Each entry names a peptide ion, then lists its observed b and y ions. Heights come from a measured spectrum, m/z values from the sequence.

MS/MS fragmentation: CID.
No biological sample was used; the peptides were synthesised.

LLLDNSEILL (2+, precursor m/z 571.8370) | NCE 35
- 227.175: 7 = b2
- 245.186: 30 = y2
- 340.259: 8 = b3
- 358.270: 12 = y3
- 455.286: 9 = b4
- 487.313: 12 = y4
- 656.361: 5 = b6
- 785.404: 17 = b7
- 803.415: 7 = y7
- 898.488: 100 = b8
- 916.499: 1 = y8
- 1011.572: 71 = b9
- 1029.583: 1 = y9

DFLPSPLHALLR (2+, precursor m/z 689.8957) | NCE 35
- 263.103: 16 = b2
- 288.203: 1 = y2
- 361.737: 1 = y6^2+
- 376.187: 6 = b3
- 401.287: 2 = y3
- 410.264: 19 = y7^2+
- 453.780: 4 = y8^2+
- 454.237: 4 = b8^2+
- 472.324: 6 = y4
- 473.239: 2 = b4
- 502.306: 100 = y9^2+
- 546.298: 1 = b10^2+
- 558.848: 28 = y10^2+
- 560.271: 2 = b5
- 602.840: 1 = b11^2+
- 609.383: 7 = y5
- 632.382: 17 = y11^2+
- 657.324: 1 = b6
- 722.467: 1 = y6
- 770.408: 1 = b7
- 819.520: 19 = y7
- 906.552: 7 = y8
- 907.467: 5 = b8
- 978.504: 1 = b9
- 1003.605: 79 = y9
- 1091.588: 1 = b10
- 1116.689: 1 = y10
- 1204.672: 2 = b11

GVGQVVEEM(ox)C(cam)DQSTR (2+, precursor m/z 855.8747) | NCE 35
- 276.167: 4 = y2
- 342.177: 5 = b4
- 363.199: 17 = y3
- 441.246: 12 = b5
- 457.179: 1 = y7^2+
- 491.257: 15 = y4
- 521.700: 1 = y8^2+
- 540.314: 13 = b6
- 586.221: 1 = y9^2+
- 606.284: 13 = y5
- 635.756: 4 = y10^2+
- 669.357: 10 = b7
- 685.290: 4 = y11^2+
- 749.319: 7 = y12^2+
- 766.315: 23 = y6
- 777.830: 37 = y13^2+
- 798.399: 12 = b8
- 827.364: 6 = y14^2+
- 913.350: 31 = y7
- 945.435: 7 = b9
- 1042.393: 51 = y8
- 1105.465: 6 = b10
- 1171.435: 100 = y9
- 1220.492: 12 = b11
- 1270.504: 89 = y10
- 1348.551: 14 = b12
- 1369.572: 25 = y11
- 1435.583: 6 = b13
- 1497.631: 1 = y12
- 1536.630: 4 = b14
- 1554.652: 1 = y13

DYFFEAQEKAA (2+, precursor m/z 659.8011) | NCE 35
- 279.098: 5 = b2
- 289.187: 5 = y3
- 309.166: 1 = y6^2+
- 418.230: 5 = y4
- 426.166: 8 = b3
- 447.222: 1 = y8^2+
- 520.756: 9 = y9^2+
- 546.288: 10 = y5
- 573.234: 10 = b4
- 579.759: 57 = b9^2+
- 615.277: 100 = b10^2+
- 617.325: 12 = y6
- 702.277: 13 = b5
- 746.368: 13 = y7
- 773.314: 14 = b6
- 893.436: 16 = y8
- 901.373: 11 = b7
- 1030.415: 26 = b8
- 1040.505: 10 = y9
- 1158.510: 22 = b9
- 1203.568: 1 = y10
- 1229.547: 1 = b10

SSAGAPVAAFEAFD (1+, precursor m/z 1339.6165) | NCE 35
- 471.220: 1 = b6
- 481.193: 2 = y4
- 570.288: 4 = b7
- 628.261: 4 = y5
- 641.325: 10 = b8
- 699.298: 3 = y6
- 712.362: 17 = b9
- 770.336: 14 = y7
- 859.431: 15 = b10
- 966.457: 100 = y9
- 988.473: 38 = b11
- 1037.494: 13 = y10
- 1059.510: 54 = b12
- 1094.515: 15 = y11
- 1165.552: 16 = y12
- 1206.579: 86 = b13
- 1252.584: 11 = y13

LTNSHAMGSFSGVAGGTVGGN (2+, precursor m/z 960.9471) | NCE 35
- 329.182: 2 = b3
- 346.172: 6 = y4
- 416.214: 1 = b4
- 447.220: 3 = y5
- 504.241: 6 = y6
- 523.740: 1 = b10^2+
- 553.273: 2 = b5
- 561.263: 23 = y7
- 567.256: 1 = b11^2+
- 624.310: 7 = b6
- 632.300: 53 = y8
- 645.301: 2 = b13^2+
- 680.819: 2 = b14^2+
- 709.330: 2 = b15^2+
- 731.368: 6 = y9
- 753.344: 1 = y17^2+
- 755.350: 27 = b7
- 788.365: 26 = b17^2+
- 788.390: 26 = y10
- 796.860: 3 = y18^2+
- 812.372: 13 = b8
- 837.899: 28 = b18^2+
- 853.881: 11 = y19^2+
- 866.410: 19 = b19^2+
- 875.422: 22 = y11
- 894.920: 27 = b20^2+
- 899.404: 16 = b9
- 904.405: 3 = y20^2+
- 1022.490: 11 = y12
- 1046.472: 24 = b10
- 1109.522: 6 = y13
- 1133.504: 21 = b11
- 1166.544: 22 = y14
- 1190.526: 7 = b12
- 1289.594: 100 = b13
- 1297.584: 7 = y15
- 1360.631: 68 = b14
- 1368.621: 3 = y16
- 1417.653: 19 = b15
- 1474.674: 9 = b16
- 1505.680: 1 = y17
- 1575.722: 15 = b17
- 1592.712: 1 = y18
- 1674.790: 5 = b18
- 1706.755: 1 = y19
- 1731.812: 1 = b19
- 1788.833: 1 = b20
- 1807.803: 1 = y20

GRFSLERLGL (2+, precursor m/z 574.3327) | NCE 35
- 189.123: 13 = y2
- 214.130: 21 = b2
- 281.161: 1 = b5^2+
- 294.179: 1 = y5^2+
- 302.207: 5 = y3
- 350.721: 1 = y6^2+
- 361.198: 5 = b3
- 394.237: 1 = y7^2+
- 423.733: 91 = b7^2+
- 448.230: 8 = b4
- 458.309: 96 = y4
- 467.771: 5 = y8^2+
- 480.275: 10 = b8^2+
- 508.785: 38 = b9^2+
- 545.822: 13 = y9^2+
- 561.314: 21 = b5
- 587.351: 35 = y5
- 690.357: 70 = b6
- 700.435: 36 = y6
- 787.467: 67 = y7
- 846.458: 1 = b7
- 934.536: 100 = y8
- 959.542: 2 = b8
- 1016.564: 1 = b9

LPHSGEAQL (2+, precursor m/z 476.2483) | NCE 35
- 211.144: 2 = b2
- 218.121: 1 = b4^2+
- 260.160: 6 = y2
- 311.153: 1 = b6^2+
- 331.198: 5 = y3
- 346.672: 5 = b7^2+
- 348.203: 6 = b3
- 371.180: 2 = y7^2+
- 410.701: 100 = b8^2+
- 419.706: 15 = y8^2+
- 435.235: 8 = b4
- 460.240: 2 = y4
- 492.257: 1 = b5
- 517.262: 1 = y5
- 604.294: 4 = y6
- 621.299: 13 = b6
- 692.336: 21 = b7
- 741.353: 3 = y7
- 820.395: 42 = b8
- 838.405: 3 = y8